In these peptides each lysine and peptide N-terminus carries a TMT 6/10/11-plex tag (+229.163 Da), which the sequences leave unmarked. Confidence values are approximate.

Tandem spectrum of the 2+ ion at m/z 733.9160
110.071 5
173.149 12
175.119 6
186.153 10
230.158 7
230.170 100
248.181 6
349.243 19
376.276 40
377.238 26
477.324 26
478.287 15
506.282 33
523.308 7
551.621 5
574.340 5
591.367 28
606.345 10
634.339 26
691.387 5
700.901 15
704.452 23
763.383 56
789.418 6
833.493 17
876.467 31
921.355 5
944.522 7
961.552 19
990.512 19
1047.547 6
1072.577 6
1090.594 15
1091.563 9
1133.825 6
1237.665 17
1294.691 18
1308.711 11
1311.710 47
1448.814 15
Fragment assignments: 376.276 = y1 | 477.324 = y2 | 591.367 = y3 | 704.452 = y4 | 833.493 = y5 | 961.552 = y6 | 1090.594 = y7 | 377.238 = b1 | 506.282 = b2 | 634.339 = b3 | 763.383 = b4 | 876.467 = b5 | 990.512 = b6 | 1091.563 = b7 | 574.340 = y3-17 | 944.522 = y6-17 | 1072.577 = y7-18 | 349.243 = a1 | 478.287 = a2 | 606.345 = a3 | 230.170 = cleaved tag
Leading candidate: FEQEINTK (confidence 99%)
Precursor mass error: -0.5 ppm | Intensity explained: 72% | Bonds covered: 7 of 7 | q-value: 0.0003 | Protein match: non-specific serine/threonine protein kinase (STK10, A0A8C0PY59) | Taxon: Canis lupus | Precursor neutral mass: 1465.817 Da | Residues the ladder does not order: none

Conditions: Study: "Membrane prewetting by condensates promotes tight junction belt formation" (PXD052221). The biological material was derived from Canis lupus familiaris. Experimental condition: strain: MDCK-II. Protein cleavage by trypsin. Spectrometer: Orbitrap Fusion Lumos.